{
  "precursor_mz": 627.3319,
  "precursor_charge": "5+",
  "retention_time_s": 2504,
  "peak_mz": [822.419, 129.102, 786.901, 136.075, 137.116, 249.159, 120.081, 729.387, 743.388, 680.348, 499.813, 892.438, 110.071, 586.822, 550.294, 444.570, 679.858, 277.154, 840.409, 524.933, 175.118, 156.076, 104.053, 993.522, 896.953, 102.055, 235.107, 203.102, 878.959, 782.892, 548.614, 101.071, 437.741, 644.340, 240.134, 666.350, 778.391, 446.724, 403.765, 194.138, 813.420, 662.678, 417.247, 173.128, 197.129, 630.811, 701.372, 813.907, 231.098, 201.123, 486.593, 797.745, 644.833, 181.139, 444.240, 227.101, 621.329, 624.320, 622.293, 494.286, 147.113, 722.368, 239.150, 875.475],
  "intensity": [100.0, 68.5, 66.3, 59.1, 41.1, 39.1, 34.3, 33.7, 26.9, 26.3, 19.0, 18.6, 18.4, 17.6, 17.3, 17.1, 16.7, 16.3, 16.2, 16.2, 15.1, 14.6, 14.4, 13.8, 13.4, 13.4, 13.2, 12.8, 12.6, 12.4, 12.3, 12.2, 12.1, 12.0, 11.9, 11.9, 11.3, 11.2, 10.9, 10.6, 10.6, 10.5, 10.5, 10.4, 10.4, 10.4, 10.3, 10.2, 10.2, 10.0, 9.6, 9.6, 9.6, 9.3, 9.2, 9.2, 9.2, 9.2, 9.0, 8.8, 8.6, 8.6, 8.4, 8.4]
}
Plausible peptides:
  QKDVKDGKYSQVLAN[+0.9840]GLDNKLREDLER, probability 90%
Mods: deamidation on N15; Monoisotopic mass: 3131.6211 Da; Mass error: +0.6 ppm; Intensity explained: 46%; Source protein: Small ribosomal subunit protein uS13 (RPS18, P62269); Residues: 87-113; Neutral mass: 3131.623 Da; Order taken from the database: Q1-V12, G16-L17, N19-D24, L25-E26
Matched peaks: 101.071 a1 | 102.055 immonium E | 120.081 b2-H2O++ | 136.075 immonium Y | 175.118 y1 | 239.150 b2-H2O | 240.134 b2-NH3 | 417.247 y3 | 486.593 y12+++ | 524.933 y13+++ | 548.614 y14+++ | 586.822 y9++ | 630.811 b11-NH3++ | 644.340 y10++ | 679.858 b12-H2O++ | 680.348 b12-NH3++ | 729.387 y12++ | 778.391 y13-NH3++ | 786.901 y13++ | 813.420 y14-H2O++ | 813.907 y14-NH3++ | 822.419 y14++ | 878.959 y15++

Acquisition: Sample origin: Homo sapiens. Conditions of this sample: material: cell lysate; method: SILAC, Q Exactive; silac pair: MCF-10A vs MCF-7. Protease: trypsin. Fragmentation mode: HCD.